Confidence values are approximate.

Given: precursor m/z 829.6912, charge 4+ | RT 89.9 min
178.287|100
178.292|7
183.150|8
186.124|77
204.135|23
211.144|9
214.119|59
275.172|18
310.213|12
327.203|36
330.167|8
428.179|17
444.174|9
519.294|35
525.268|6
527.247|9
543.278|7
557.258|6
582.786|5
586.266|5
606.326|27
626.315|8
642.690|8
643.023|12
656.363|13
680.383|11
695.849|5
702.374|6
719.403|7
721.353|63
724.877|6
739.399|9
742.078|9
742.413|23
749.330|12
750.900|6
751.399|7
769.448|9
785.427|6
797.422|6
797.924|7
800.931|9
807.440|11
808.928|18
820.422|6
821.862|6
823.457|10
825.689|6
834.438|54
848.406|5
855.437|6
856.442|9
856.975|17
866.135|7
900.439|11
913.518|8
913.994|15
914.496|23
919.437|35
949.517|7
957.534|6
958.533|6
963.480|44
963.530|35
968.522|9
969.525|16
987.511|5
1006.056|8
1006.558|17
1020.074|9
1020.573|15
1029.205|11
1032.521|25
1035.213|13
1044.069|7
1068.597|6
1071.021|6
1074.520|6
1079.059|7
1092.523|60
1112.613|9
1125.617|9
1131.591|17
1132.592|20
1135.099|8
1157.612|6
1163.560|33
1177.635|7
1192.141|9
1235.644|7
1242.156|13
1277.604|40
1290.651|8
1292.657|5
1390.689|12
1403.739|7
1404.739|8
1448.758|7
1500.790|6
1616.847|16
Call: NVISELLAEGVHWPAPIVINAEEIDSPFAGK (confidence 0.99)
Modifications: none
Chemical formula: C152H235N37O46
Calculated mass: 3314.7187 Da
Error: +5.1 ppm
Share of listed intensity explained: 56%
Protein: DNA ligase (ligA, Q8XBL5)
Location: 571-601
Labelled peaks: 204.14 y_2; 275.17 y_3; 519.29 y_5; 606.33 y_6; 721.35 y_7; 834.44 y_8; 963.48 y_9; 1092.52 y_10; 1163.56 y_11; 1277.60 y_12; 1390.69 y_13; 695.85 y_13^2; 214.12 b_2; 327.20 b_3; 543.28 b_5; 656.36 b_6; 769.45 b_7; 969.53 b_9; 1125.62 b_11; 1448.76 b_13; 724.88 b_13^2; 1616.85 b_15; 808.93 b_15^2; 913.99 b_17^2; 963.53 b_18^2; 1020.07 b_19^2; 1112.61 b_21^2; 1074.52 y_10-18; 525.27 b_5-18; 823.46 b_8-17; 186.12 a_2; 183.15 int PI-28; 211.14 int PI; 310.21 int PIV; 330.17 int ISE; 444.17 int NAEE; 914.50 b_17^2 iso1; 1020.57 b_19^2 iso1

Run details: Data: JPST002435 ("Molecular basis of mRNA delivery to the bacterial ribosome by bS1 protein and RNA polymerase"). Sample source (organism): Escherichia coli. The sample: fraction: peptide SEC fraction 5. Cleaved with trypsin. MS2 spectra: HCD, acquired on Orbitrap Fusion Lumos.